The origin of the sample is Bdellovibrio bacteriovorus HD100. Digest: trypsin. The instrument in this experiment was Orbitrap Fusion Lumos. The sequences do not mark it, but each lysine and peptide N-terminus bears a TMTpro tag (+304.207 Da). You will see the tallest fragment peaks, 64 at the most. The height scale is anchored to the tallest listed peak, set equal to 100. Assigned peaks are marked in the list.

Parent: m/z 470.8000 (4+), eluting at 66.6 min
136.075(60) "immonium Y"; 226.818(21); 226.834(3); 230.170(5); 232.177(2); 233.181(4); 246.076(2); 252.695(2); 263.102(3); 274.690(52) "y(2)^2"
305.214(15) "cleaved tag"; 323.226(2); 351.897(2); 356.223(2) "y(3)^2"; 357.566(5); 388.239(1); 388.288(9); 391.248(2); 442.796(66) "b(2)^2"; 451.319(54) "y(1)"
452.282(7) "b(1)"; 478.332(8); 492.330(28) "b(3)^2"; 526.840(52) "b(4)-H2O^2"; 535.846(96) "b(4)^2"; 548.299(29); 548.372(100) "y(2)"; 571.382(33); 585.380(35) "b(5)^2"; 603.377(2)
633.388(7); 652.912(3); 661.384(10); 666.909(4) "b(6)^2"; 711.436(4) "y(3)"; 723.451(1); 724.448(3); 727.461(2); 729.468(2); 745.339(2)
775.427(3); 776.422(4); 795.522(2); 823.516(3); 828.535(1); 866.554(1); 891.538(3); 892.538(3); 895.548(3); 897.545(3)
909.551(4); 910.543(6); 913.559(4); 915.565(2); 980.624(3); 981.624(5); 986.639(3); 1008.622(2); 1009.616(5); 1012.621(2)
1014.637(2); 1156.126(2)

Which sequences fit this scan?
FKVSVYPK
Reliability: 0.99
Other contenders: none in contention

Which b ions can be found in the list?
b1, b2, b3, b4, b5 and b6.